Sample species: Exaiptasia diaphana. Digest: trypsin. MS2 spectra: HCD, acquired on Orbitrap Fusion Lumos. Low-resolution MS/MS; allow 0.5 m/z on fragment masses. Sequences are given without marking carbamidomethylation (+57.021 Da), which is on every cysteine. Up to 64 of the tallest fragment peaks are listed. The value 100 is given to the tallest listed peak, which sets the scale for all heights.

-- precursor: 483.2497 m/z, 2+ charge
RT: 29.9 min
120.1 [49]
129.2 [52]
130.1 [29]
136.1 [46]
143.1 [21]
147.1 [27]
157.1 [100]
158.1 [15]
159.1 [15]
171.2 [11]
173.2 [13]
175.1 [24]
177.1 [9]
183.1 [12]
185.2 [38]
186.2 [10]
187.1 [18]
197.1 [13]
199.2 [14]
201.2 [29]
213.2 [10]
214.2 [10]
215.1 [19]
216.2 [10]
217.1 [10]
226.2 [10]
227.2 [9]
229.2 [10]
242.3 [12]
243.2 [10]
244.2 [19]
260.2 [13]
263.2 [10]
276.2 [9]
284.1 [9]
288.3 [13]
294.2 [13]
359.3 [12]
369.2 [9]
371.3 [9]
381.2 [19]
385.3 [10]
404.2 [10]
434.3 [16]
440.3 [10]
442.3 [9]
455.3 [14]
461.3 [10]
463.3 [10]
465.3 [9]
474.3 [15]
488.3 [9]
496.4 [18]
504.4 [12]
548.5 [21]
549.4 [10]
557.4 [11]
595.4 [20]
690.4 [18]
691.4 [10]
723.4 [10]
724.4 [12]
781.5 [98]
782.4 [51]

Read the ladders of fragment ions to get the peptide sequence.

The precursor sits at m/z 483.2497 with charge 2+, so the neutral mass is 964.485 Da.

y ions: C-terminus first, starting mass water plus a proton (19.018):
y1 147.1: +128.1 = K/Q
y2 294.2: +147.1 = F
y3 381.2: +87.0 = S
y4 496.4: +115.2 = D
y5 595.4: +99.0 = V
y6 724.4: +129.0 = E
y7 781.5: +57.1 = G
Taking the last y ion from MH+ leaves 184.0 = a gap that could be A + L/I, or P + S

Series: b; read from: N-terminus; start: a proton (1.007):
b2 185.2: +184.2 = a gap that could be A + L/I, or P + S
b3 242.3: +57.1 = G

These singly charged ions give only part of the sequence: [184.2]GEVDSF(K/Q).

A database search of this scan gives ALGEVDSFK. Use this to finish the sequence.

The gap of 184.2 is AL, calculated 184.121.
The peptide's calculated mass is 964.487 Da.

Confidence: 99%
Peak assignments: 157.1 a2, 781.5 y7, 129.2 y1-18, 782.4 y7 isotope, 120.1 immonium F, 185.2 b2, 147.1 y1, 595.4 y5, 381.2 y3, 496.4 y4, 474.3 parent-18^2, 294.2 y2, 242.3 b3, 724.4 y6, 214.2 a3, 276.2 y2-18